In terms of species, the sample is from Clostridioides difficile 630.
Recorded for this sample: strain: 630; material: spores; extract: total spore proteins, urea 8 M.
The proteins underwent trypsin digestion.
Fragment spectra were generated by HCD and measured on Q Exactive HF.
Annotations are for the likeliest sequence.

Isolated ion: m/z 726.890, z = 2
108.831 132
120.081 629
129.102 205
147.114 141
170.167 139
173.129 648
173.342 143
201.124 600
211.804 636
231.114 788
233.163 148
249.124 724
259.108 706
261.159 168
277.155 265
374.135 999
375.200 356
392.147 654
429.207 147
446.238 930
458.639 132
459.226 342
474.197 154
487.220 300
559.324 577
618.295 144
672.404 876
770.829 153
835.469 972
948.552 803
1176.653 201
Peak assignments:
m/z 147.114: y1
m/z 261.159: y2
m/z 375.200: y3
m/z 446.238: y4
m/z 559.324: y5
m/z 672.404: y6
m/z 835.469: y7
m/z 948.552: y8
m/z 1176.653: y10
m/z 392.147: b3
m/z 129.102: y1-H2O
m/z 429.207: y4-NH3
m/z 259.108: b2-H2O
m/z 374.135: b3-H2O
m/z 487.220: b4-H2O
m/z 249.124: a2
m/z 277.155: internal LY
m/z 120.081: immonium F
Candidate peptides:
#1 EFDILYLLANNK (secure)
Molecular formula: C68H105N15O20 | Theoretical neutral mass: 1451.7660 Da | Share of listed intensity explained: 70% | Backbone bonds with an ion: 10 of 11 | Protein match: Stage 0 sporulation protein A homolog (CD630_36000, Q181K2) | Position in protein: 161-172 | Taxon: Clostridioides difficile | Neutral mass: 1451.765 Da